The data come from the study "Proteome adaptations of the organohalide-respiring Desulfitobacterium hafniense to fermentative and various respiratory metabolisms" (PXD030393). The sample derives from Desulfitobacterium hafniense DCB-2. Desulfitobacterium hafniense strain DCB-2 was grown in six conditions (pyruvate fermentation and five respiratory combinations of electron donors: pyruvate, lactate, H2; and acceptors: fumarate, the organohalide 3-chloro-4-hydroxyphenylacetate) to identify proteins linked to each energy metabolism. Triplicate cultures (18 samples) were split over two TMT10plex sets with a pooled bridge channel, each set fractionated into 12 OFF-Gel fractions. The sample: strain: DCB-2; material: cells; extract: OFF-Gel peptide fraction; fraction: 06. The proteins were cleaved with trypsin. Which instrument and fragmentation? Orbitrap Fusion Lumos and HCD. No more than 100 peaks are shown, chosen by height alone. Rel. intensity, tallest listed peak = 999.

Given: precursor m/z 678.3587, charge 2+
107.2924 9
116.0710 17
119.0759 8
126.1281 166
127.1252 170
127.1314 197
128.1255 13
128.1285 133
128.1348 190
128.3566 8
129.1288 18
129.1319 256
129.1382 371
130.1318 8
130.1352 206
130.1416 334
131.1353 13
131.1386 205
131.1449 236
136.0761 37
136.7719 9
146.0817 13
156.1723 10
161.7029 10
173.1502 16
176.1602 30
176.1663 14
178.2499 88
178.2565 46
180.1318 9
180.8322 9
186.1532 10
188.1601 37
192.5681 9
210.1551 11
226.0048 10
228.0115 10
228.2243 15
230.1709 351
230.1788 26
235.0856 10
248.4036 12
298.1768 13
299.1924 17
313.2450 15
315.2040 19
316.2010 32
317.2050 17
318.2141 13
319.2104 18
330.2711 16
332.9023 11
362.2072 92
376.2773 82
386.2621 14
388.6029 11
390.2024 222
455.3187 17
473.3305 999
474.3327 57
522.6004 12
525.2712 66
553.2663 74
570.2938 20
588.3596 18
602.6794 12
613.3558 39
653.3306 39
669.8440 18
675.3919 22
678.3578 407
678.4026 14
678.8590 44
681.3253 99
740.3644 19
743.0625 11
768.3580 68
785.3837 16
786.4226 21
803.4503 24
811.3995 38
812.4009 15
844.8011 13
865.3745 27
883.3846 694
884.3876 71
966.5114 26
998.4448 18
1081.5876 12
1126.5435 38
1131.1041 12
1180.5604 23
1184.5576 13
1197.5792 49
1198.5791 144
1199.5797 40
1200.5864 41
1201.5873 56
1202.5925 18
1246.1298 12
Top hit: (+229.16)-C(+57.02)YQSDPK(+229.16)
Confidence in the match: very strong
Mods: a TMT 6/10/11-plex tag on the N-terminus, carbamidomethylation on C1 and a TMT 6/10/11-plex tag on K7
Chemical formula: C53[13C]8H96N12[15N]2O18S
Calculated mass: 1354.6957 Da
Precursor error: +5.3 ppm
Matched intensity: 82%
Bond coverage: 6 of 6
Protein match: Glycosyl transferase family 2 (Dhaf_4180, B8FTU6)
Position in protein: 146-152
Residues whose order the peaks leave open: none
Marked peaks: 126.13 reporter ion | 127.13 reporter ion | 127.13 reporter ion | 128.13 reporter ion | 128.13 reporter ion | 128.13 reporter ion | 129.13 reporter ion | 129.13 reporter ion | 129.14 reporter ion | 130.13 reporter ion | 130.14 reporter ion | 130.14 reporter ion | 131.14 reporter ion | 131.14 reporter ion | 131.14 reporter ion | 136.08 immonium Y | 230.17 tag ion | 362.21 a1 | 376.28 y1 | 390.20 b1 | 455.32 y2-18 | 473.33 y2 | 474.33 y2 isotope | 525.27 a2 | 553.27 b2 | 588.36 y3 | 653.33 a3 | 669.84 p-17^2+ | 675.39 y4 | 678.36 p^2+ | 678.86 p^2+ isotope | 681.33 b3 | 740.36 a4 | 768.36 b4 | 786.42 y5-17 | 803.45 y5 | 865.37 b5-18 | 883.38 b5 | 884.39 b5 isotope | 966.51 y6